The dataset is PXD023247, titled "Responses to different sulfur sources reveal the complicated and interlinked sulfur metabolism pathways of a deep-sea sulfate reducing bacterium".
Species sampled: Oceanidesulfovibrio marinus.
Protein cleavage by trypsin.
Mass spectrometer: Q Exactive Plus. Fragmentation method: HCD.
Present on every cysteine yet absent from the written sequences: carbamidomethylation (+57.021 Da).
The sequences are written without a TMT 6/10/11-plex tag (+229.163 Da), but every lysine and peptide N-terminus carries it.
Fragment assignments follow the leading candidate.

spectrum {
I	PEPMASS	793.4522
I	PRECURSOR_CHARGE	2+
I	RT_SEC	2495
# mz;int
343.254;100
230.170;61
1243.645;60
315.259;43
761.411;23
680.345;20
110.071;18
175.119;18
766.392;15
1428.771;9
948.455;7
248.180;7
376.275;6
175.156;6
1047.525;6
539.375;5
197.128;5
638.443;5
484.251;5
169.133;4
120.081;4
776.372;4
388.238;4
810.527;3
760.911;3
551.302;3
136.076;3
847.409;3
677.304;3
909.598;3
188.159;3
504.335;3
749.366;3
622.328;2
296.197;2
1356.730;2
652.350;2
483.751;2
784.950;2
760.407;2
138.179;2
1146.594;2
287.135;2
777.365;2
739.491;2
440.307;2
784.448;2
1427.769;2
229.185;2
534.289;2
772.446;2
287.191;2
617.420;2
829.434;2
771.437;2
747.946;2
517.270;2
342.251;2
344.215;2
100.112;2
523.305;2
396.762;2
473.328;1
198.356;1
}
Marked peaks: [(175.12, "y1"), (517.27, "y5"), (677.30, "y6"), (776.37, "y7"), (847.41, "y8"), (948.46, "y9"), (1047.53, "y10"), (1146.59, "y11"), (1243.65, "y12"), (622.33, "y12²⁺"), (343.25, "b1"), (440.31, "b2"), (539.38, "b3"), (638.44, "b4"), (739.49, "b5"), (810.53, "b6"), (909.60, "b7"), (287.14, "y2-NH3"), (315.26, "a1"), (784.45, "prec-H2O²⁺"), (169.13, "int. PV-CO"), (197.13, "int. PV"), (296.20, "int. PVV"), (230.17, "tag ion"), (784.95, "prec-H2O²⁺ isotope")]
Proposed peptide: LPVVTAVCGGVER - confident, 99%
Theoretical neutral mass: 1584.8861 Da